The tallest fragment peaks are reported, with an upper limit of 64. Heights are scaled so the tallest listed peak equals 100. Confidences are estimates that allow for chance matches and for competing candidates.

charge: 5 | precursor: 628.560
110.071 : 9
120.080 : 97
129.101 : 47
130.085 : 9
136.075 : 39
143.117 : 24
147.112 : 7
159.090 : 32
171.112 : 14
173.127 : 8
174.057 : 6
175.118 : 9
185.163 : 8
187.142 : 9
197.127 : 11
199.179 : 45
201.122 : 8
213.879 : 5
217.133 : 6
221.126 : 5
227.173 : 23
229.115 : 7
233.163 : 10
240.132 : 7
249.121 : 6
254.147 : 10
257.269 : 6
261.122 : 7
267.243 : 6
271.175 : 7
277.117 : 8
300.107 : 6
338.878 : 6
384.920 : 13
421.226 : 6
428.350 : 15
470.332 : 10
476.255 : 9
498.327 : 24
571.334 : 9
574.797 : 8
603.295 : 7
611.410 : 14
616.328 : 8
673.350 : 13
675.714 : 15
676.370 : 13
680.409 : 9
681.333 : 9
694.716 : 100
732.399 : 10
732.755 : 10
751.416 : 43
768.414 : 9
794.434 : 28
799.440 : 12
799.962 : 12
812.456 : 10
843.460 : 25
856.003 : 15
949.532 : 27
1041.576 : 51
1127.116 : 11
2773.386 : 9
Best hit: LLITGLFGAGLGGAWLALRAEKERLQQQK picked at isotope +1 (75%); else LLITGLFGAGLGGAWLALRAEKERLQQQ(deam)K (5%); else LLITGLFGAGLGGAWLALRAEKERLQQ(deam)QK (5%)
Assigned peaks, taking the likeliest candidate:
110.071 : 9 (none)
120.080 : 97 (imm F)
129.101 : 47 (y1-H2O)
130.085 : 9 (y1-NH3)
136.075 : 39 (none)
143.117 : 24 (internal GL-CO)
147.112 : 7 (y1)
159.090 : 32 (imm W)
171.112 : 14 (internal GL)
173.127 : 8 (none)
174.057 : 6 (none)
175.118 : 9 (none)
185.163 : 8 (none)
187.142 : 9 (none)
197.127 : 11 (none)
199.179 : 45 (a2)
201.122 : 8 (none)
213.879 : 5 (none)
217.133 : 6 (none)
221.126 : 5 (none)
227.173 : 23 (b2)
229.115 : 7 (none)
233.163 : 10 (none)
240.132 : 7 (none)
249.121 : 6 (none)
254.147 : 10 (none)
257.269 : 6 (none)
261.122 : 7 (none)
267.243 : 6 (none)
271.175 : 7 (none)
277.117 : 8 (none)
300.107 : 6 (none)
338.878 : 6 (none)
384.920 : 13 (none)
421.226 : 6 (none)
428.350 : 15 (none)
470.332 : 10 (a5)
476.255 : 9 (none)
498.327 : 24 (b5)
571.334 : 9 (none)
574.797 : 8 (none)
603.295 : 7 (none)
611.410 : 14 (b6)
616.328 : 8 (none)
673.350 : 13 (none)
675.714 : 15 (y17³⁺)
676.370 : 13 (none)
680.409 : 9 (none)
681.333 : 9 (none)
694.716 : 100 (y18³⁺)
732.399 : 10 (none)
732.755 : 10 (none)
751.416 : 43 (y20³⁺)
768.414 : 9 (none)
794.434 : 28 (none)
799.440 : 12 (none)
799.962 : 12 (none)
812.456 : 10 (none)
843.460 : 25 (none)
856.003 : 15 (y14²⁺)
949.532 : 27 (none)
1041.576 : 51 (y18²⁺)
1127.116 : 11 (none)
2773.386 : 9 (none)

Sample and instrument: Organism(s): Homo sapiens. Peptides were generated by digestion with trypsin. Fragmentation was carried out by HCD.